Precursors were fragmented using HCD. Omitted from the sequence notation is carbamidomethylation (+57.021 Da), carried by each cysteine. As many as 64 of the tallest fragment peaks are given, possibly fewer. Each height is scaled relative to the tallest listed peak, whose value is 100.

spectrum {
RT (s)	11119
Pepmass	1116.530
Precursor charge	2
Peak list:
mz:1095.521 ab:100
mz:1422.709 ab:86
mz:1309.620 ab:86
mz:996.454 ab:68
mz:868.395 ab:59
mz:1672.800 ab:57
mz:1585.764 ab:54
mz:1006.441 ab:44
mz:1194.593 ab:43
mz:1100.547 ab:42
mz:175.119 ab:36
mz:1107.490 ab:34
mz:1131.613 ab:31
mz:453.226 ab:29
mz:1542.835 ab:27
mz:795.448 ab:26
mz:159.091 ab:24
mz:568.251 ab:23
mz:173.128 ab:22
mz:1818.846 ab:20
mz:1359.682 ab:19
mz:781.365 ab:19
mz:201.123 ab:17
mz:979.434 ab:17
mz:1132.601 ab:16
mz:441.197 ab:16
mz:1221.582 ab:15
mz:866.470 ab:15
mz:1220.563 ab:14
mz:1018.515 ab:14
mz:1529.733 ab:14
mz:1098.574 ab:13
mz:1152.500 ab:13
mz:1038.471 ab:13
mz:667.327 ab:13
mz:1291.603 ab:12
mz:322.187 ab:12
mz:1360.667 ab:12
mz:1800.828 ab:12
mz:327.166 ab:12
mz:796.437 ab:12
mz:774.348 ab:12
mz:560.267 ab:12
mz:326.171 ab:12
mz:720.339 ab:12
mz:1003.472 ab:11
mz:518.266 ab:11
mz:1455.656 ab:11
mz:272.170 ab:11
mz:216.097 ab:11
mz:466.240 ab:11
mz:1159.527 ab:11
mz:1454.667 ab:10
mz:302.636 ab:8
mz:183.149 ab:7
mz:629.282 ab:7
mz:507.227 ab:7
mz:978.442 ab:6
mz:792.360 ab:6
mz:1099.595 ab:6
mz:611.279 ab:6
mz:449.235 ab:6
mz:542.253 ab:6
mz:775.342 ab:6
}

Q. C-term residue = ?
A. R = arginine.

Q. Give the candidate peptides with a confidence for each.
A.
  SLGSSQSYLDVVQSNVDMFR (0.99)

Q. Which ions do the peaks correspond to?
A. 175.119 (y(1)); 322.187 (y(2)); 453.226 (y(3)); 568.251 (y(4)); 667.327 (y(5)); 781.365 (y(6)); 868.395 (y(7)); 996.454 (y(8)); 1095.521 (y(9)); 1194.593 (y(10)); 1309.620 (y(11)); 1422.709 (y(12)); 1585.764 (y(13)); 1672.800 (y(14)); 201.123 (b(2)); 560.267 (b(6)); 1038.471 (b(10)); 978.442 (y(8)-H2O); 979.434 (y(8)-NH3); 1291.603 (y(11)-H2O); 327.166 (b(4)-H2O); 542.253 (b(6)-H2O); 629.282 (b(7)-H2O); 173.128 (a(2)); 216.097 (int. SQ)

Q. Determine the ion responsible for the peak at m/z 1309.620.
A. Peak at m/z 1309.620, assigned y(11): the last 11 residues (DVVQSNVDMFR), charge 1+.

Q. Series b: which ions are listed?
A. b2, b6 and b10.

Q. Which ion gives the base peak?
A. The peak at m/z 1095.521 is the ion y(9), which here means the last 9 residues (VQSNVDMFR), charge 1+.

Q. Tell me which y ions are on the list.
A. y1, y2, y3, y4, y5, y6, y7, y8, y9, y10, y11, y12, y13 and y14.